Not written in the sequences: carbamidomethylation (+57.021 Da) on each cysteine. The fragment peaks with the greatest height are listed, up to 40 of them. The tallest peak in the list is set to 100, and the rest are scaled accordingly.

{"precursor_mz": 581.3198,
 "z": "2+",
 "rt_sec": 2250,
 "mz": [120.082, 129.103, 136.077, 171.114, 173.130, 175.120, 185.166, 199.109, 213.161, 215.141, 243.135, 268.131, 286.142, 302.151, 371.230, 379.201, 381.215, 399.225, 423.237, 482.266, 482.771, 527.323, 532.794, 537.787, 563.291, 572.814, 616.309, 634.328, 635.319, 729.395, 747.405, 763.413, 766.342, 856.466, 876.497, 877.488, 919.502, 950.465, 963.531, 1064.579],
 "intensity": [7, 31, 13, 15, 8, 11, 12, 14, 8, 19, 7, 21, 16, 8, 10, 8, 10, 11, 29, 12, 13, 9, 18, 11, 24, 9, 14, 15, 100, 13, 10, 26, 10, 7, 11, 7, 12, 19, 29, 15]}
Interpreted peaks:
120.082: F immonium
171.114: a2+
175.120: y1+
199.109: b2+
268.131: b3-H2O+
286.142: b3+
371.230: a4+
381.215: b4-H2O+
399.225: b4+
423.237: y3+
482.266: y8++
482.771: y8++ isotope
527.323: b5+
532.794: y9++
572.814: prec-NH3++
635.319: y5+
763.413: y6+
876.497: y7+
963.531: y8+
1064.579: y9+
Putative IDs:
* PTSLKPDTFR 99%
Molecular formula: C52H84N14O16; Calculated monoisotopic mass: 1160.6190 Da; Precursor neutral mass: 1160.625 Da; Order not fixed by the main ion series: P6-D7, T8-F9

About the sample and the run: Sampled organism(s): Homo sapiens. Frag. method: HCD.